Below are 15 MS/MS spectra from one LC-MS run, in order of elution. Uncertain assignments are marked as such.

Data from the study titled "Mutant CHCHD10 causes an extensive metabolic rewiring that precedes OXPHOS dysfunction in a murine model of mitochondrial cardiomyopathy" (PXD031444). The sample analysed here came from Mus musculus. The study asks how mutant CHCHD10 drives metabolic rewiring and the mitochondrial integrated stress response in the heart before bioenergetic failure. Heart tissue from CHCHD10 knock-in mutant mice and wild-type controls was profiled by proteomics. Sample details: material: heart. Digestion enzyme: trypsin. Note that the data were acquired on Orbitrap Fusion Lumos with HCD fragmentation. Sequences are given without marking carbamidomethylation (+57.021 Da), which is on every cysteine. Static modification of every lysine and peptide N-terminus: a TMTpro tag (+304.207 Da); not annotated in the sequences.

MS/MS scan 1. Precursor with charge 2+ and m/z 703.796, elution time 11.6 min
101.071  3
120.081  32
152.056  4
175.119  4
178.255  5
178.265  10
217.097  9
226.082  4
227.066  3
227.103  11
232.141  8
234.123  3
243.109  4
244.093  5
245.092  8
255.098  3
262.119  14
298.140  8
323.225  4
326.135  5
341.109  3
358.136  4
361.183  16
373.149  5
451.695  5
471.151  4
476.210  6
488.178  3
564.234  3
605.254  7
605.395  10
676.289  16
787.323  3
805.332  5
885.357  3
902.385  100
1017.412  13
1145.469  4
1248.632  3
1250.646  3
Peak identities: none made
Likeliest peptide: none found

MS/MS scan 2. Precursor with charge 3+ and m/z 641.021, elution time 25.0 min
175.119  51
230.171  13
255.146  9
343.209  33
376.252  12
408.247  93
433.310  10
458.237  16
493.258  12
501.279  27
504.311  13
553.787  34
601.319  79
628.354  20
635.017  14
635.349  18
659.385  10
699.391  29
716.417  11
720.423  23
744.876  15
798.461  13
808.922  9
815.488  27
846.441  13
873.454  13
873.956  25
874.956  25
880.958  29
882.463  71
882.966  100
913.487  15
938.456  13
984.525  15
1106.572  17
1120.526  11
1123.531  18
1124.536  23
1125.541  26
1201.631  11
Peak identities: y7^2 = 408.247, y1 = 175.119, y6-NH3 = 699.391, y7 = 815.488, prec-NH3^3 isotope = 635.349, prec-NH3^3 = 635.017, y7-NH3 = 798.461, y6 = 716.417
Likeliest peptide: SHGQDYLVGNRLTR as its M+1 isotope
How sure: very low

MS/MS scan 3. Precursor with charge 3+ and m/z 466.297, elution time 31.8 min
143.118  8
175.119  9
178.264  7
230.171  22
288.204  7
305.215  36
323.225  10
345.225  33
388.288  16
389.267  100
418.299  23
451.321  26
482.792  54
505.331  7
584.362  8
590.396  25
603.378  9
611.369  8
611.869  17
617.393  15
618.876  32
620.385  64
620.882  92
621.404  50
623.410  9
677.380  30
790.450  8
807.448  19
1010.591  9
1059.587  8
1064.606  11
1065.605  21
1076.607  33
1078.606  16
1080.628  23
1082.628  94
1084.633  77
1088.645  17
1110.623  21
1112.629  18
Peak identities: y4^2 = 389.267, whole tag = 305.215, b4 = 677.380, y1 = 451.321, y2-NH3 = 590.396, b1 = 418.299, b2 = 505.331
Likeliest peptide: LSDGIRK
How sure: fairly high

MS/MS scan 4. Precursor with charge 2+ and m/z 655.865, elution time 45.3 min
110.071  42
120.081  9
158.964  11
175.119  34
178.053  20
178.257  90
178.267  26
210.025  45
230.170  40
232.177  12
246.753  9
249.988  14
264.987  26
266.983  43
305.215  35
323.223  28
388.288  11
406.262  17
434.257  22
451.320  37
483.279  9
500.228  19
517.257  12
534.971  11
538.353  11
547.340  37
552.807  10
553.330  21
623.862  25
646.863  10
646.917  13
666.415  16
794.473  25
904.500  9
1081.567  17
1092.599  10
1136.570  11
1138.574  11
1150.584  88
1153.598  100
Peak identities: whole tag = 305.215, y1 = 175.119, b4 = 794.473, b2 = 553.330, y4-NH3 = 500.228, b1 = 406.262, b3 = 666.415, y4 = 517.257, prec-H2O^2 = 646.863, imm(F) = 120.081
Likeliest peptide: TFIQPNMR
How sure: medium

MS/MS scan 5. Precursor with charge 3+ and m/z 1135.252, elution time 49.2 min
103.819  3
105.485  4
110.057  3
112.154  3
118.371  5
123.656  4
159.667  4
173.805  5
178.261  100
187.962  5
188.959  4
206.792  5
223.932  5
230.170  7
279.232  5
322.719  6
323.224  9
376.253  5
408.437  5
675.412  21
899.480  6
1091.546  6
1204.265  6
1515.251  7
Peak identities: none made
Likeliest peptide: none found

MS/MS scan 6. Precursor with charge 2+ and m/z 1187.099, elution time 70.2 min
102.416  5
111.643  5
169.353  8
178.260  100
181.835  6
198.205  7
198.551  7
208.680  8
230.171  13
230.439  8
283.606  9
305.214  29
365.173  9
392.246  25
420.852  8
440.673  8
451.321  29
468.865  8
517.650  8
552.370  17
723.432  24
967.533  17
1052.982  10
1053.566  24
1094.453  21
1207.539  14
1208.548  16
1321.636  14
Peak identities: none made
Likeliest peptide: unidentified

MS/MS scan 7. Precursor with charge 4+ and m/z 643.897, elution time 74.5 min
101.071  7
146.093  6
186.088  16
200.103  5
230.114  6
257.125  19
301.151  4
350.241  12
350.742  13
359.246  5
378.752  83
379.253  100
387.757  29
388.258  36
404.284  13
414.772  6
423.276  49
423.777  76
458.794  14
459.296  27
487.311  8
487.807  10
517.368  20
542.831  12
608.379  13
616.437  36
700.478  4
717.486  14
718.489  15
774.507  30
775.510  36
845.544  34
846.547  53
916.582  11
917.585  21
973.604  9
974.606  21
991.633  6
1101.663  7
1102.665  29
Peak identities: none made
Likeliest peptide: unidentified

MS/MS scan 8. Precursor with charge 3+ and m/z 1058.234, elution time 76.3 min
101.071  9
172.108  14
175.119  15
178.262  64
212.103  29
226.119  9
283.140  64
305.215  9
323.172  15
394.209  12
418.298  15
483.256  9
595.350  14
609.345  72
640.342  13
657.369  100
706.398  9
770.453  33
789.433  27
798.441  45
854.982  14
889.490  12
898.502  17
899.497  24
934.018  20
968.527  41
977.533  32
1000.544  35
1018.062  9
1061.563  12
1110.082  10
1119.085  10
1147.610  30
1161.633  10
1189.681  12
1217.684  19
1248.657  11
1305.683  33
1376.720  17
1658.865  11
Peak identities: none made
Likeliest peptide: unknown

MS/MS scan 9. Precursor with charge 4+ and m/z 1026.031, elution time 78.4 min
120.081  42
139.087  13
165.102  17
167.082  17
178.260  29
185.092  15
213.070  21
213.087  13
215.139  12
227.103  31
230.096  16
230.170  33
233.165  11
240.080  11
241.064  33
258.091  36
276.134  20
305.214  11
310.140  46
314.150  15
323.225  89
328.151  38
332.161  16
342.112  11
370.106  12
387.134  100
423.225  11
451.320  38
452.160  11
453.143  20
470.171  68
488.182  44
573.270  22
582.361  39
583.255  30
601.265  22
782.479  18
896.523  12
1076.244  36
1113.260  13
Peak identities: none made
Likeliest peptide: unassigned

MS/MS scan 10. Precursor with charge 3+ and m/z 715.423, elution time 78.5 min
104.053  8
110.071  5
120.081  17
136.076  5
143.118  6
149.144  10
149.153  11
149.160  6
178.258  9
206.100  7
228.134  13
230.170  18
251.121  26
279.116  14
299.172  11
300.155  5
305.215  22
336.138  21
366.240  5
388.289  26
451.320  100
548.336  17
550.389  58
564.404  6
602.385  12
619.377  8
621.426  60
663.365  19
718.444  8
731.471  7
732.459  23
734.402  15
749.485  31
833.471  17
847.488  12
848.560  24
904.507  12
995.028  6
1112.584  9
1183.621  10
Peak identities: none made
Likeliest peptide: no peptide assigned

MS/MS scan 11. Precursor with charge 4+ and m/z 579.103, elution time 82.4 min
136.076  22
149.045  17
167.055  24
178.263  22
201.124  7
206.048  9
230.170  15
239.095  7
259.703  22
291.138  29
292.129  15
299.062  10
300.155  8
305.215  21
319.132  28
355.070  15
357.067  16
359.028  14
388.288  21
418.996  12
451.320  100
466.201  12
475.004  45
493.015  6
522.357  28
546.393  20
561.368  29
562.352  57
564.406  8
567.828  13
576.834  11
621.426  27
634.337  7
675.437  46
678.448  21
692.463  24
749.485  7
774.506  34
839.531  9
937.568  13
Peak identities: none made
Likeliest peptide: unknown

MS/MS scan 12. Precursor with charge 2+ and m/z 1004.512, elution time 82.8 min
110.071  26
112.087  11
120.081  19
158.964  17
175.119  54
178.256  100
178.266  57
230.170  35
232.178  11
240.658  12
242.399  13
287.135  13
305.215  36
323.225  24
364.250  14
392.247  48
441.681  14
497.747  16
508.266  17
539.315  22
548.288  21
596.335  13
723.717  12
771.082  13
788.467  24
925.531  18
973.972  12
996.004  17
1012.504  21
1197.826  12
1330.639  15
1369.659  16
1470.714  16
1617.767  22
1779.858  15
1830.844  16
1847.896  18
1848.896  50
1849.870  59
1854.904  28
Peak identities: y1 = 175.119, b1 = 392.247, whole tag = 305.215, b2 = 539.315, b9 = 1012.504, y4 = 548.288, imm(F) = 120.081, prec-NH3^2 = 996.004, a1 = 364.250, y2-NH3 = 287.135, b3 = 596.335, imm(R-NH3) = 112.087
Likeliest peptide: SFGGGTGSGFTSLLMER
How sure: fairly high

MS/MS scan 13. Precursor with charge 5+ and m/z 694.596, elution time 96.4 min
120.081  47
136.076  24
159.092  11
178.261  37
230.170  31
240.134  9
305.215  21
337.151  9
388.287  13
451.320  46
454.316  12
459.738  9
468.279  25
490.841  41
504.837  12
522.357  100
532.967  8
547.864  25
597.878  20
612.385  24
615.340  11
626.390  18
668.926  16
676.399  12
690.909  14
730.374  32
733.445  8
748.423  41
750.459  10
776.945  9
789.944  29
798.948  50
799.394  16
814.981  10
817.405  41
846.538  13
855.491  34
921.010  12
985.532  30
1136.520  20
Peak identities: none made
Likeliest peptide: unassigned

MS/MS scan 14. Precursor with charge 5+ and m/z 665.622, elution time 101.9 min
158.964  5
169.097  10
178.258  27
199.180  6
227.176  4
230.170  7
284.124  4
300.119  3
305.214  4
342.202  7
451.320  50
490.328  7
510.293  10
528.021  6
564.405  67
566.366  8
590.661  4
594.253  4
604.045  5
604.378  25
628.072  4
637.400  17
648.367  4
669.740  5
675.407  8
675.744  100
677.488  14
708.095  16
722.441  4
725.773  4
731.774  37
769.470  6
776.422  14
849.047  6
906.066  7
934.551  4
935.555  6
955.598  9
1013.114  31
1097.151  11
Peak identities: b10^3 = 675.744, y2 = 564.405, y1 = 451.320, b12^3 = 731.774, b10^2 = 1013.114, b8^3 = 604.378, b9^3 = 637.400, b11^3 = 708.095, y3 = 677.488, b12^2 = 1097.151, int(PAILD) = 510.293, int(PA) = 169.097, b9^2 = 955.598, b7^3 = 566.366, b5^3 = 490.328, b8^2 = 906.066, int(ILD) = 342.202, int(IL-CO) = 199.180, b7^2 = 849.047, b13^3 = 769.470, b6^3 = 528.021, int(DPA) = 284.124, int(IL) = 227.176, whole tag = 305.214
Likeliest peptide: KKEVALDNVDPAILDLIIK
How sure: fairly high

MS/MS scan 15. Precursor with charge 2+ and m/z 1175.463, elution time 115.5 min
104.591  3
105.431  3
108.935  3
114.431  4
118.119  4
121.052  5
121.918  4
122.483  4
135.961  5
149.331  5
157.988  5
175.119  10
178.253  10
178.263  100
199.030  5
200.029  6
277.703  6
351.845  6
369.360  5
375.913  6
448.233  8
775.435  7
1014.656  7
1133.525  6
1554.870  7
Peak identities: none made
Likeliest peptide: no reliable match